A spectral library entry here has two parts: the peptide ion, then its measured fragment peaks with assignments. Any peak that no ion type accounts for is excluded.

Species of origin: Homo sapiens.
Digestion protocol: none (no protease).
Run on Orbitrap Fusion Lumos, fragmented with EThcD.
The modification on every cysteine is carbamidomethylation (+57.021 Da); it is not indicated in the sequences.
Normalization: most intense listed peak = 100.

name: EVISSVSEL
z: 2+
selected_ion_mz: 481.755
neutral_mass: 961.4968
mz: [132.102, 201.124, 217.083, 229.119, 324.192, 342.202, 348.177, 359.231, 411.229, 429.236, 445.255, 446.267, 498.261, 533.300, 534.281, 597.327, 615.336, 621.315, 684.359, 702.373, 734.399, 813.400, 831.410, 848.442]
intensity: [26, 62, 30, 69, 40, 36, 29, 59, 23, 25, 32, 100, 51, 46, 29, 92, 53, 51, 25, 35, 27, 53, 52, 86]
assignment: ["y1", "a2", "internal SE", "b2", "b3-18", "b3", "y3", "c3", "b4-18", "b4", "c4-1", "c4", "b5-18", "c5", "y5", "b6-18", "b6", "y6", "b7-18", "b7", "y7", "b8-18", "b8", "c8"]
Estimated confidence: 99%

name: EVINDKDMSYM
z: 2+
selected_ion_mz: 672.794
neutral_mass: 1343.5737
mz: [136.076, 150.059, 201.124, 229.118, 758.300, 831.424, 873.325, 874.335, 889.352, 961.459, 962.470, 988.376, 1049.491, 1100.445, 1199.542, 1212.564]
intensity: [43, 14, 28, 12, 36, 39, 37, 49, 20, 23, 28, 12, 32, 11, 12, 100]
assignment: ["imm. Y", "y1", "a2", "b2", "z6", "c7", "z7", "z7+1", "y7", "c8-1", "c8", "z8+1", "c9", "z9", "z10", "c10"]
Estimated confidence: 99%

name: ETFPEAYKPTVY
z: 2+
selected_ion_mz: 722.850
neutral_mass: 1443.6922
mz: [120.081, 136.077, 199.109, 213.089, 227.104, 298.143, 591.327, 607.354, 754.392, 770.420, 825.433, 855.396, 954.482, 970.493, 1067.552, 1080.547, 1181.591, 1198.604, 1280.656, 1298.630, 1299.638]
intensity: [27, 11, 11, 15, 16, 20, 86, 10, 12, 15, 53, 14, 41, 19, 19, 36, 45, 14, 100, 22, 27]
assignment: ["imm. F", "imm. Y", "internal PT", "b2-18", "internal PE", "internal PEA", "z5", "y5", "z6", "y6", "z7", "c7", "z8", "y8", "y9", "c9", "c10", "z10", "c11", "y11-17", "z11"]
Estimated confidence: 99%

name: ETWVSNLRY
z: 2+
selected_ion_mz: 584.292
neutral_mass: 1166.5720
mz: [159.093, 182.082, 184.074, 202.083, 322.165, 435.247, 436.257, 451.268, 549.292, 550.300, 565.309, 635.318, 636.331, 637.333, 652.342, 735.393, 751.411, 921.470, 937.492, 1003.535]
intensity: [18, 3, 4, 4, 35, 9, 5, 3, 10, 38, 3, 5, 7, 30, 17, 12, 11, 4, 39, 100]
assignment: ["imm. W", "y1", "internal SN-18", "internal SN", "z2", "z3", "z3+1", "y3", "z4", "z4+1", "y4", "y5-17", "z5", "z5+1", "y5", "z6", "y6", "z7", "y7", "c8"]
Estimated confidence: 99%

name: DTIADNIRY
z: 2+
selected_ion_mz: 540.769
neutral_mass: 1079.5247
mz: [322.164, 323.172, 435.248, 549.292, 550.300, 665.328, 735.360, 751.372, 916.485, 948.481]
intensity: [29, 22, 6, 17, 39, 19, 8, 16, 100, 12]
assignment: ["z2", "z2+1", "z3", "z4", "z4+1", "z5+1", "z6", "y6", "c8", "y8-17"]
Estimated confidence: 99%